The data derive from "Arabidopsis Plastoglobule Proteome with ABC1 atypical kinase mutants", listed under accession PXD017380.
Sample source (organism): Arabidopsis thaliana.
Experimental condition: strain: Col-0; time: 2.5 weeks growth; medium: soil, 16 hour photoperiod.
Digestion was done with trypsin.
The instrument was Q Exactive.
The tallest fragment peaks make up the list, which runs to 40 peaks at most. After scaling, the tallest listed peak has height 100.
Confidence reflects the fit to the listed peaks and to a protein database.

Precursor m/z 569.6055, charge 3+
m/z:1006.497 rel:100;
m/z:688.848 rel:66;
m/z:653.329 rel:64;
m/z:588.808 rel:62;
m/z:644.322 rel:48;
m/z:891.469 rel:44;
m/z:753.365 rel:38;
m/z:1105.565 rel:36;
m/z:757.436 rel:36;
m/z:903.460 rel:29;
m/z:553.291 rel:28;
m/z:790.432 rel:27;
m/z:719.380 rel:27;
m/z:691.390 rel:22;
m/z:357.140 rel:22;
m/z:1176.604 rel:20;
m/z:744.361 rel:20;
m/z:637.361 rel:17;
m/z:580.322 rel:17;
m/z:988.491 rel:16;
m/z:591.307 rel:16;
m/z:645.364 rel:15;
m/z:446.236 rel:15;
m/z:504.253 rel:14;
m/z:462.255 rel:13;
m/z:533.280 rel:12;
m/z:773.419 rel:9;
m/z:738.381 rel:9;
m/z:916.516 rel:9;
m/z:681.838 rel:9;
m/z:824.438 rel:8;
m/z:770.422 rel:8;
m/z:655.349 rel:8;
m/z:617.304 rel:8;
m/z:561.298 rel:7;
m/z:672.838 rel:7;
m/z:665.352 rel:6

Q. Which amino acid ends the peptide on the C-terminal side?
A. The residue is arginine (R).

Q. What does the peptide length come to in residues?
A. The peptide is 15 residues long.

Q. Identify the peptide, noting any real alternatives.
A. SNEAEAVDTAKEWTR
Est. probability: 0.99

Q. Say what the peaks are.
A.
y8+ 1006.497
y12++ 688.848
y11++ 653.329
y10++ 588.808
y11-H2O++ 644.322
y7+ 891.469
y13++ 753.365
y9+ 1105.565
y9++ 553.291
y6+ 790.432
y5+ 719.380
y10+ 1176.604
y13-H2O++ 744.361
y8-H2O+ 988.491
y7++ 446.236
y3+ 462.255

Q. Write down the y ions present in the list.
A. y3, y5, y6, y7, y8, y9, y10, y11, y12 and y13.